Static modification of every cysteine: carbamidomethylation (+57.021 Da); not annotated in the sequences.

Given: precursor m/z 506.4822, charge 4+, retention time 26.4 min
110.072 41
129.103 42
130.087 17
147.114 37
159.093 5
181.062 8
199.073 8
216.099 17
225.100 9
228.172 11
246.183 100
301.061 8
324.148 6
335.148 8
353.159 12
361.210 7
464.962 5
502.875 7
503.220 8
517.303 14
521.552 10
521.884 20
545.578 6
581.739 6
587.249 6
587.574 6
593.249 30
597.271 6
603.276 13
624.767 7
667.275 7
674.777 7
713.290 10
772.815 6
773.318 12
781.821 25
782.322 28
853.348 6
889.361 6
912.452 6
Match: SQHSSSSSHWHQ(+0.98)EGVDVK (99%)
Modified residues: deamidation on Q12
Elemental formula: C84H123N27O32
Calculated mass: 2021.8827 Da
Error: +8.4 ppm
Explained intensity: 78%
Bonds covered: 9 of 17
Organism: Homo sapiens
Observed mass: 2021.900 Da
Peak assignments: 147.11 [y1]; 246.18 [y2]; 361.21 [y3]; 517.30 [y5]; 912.45 [y8]; 603.28 [y16^3+]; 216.10 [b2]; 353.16 [b3]; 624.77 [b11^2+]; 502.88 [b13^3+]; 782.32 [b14^2+]; 521.88 [b14^3+]; 889.36 [b16^2+]; 593.25 [b16^3+]; 129.10 [y1-H2O]; 130.09 [y1-NH3]; 228.17 [y2-H2O]; 199.07 [b2-NH3]; 335.15 [b3-H2O]; 773.32 [b14-H2O^2+]; 225.10 [internal HS]; 324.15 [internal HW]; 110.07 [imm(H)]; 159.09 [imm(W)]

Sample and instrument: Organism: Homo sapiens. Digestion protease: trypsin. MS/MS fragmentation: HCD.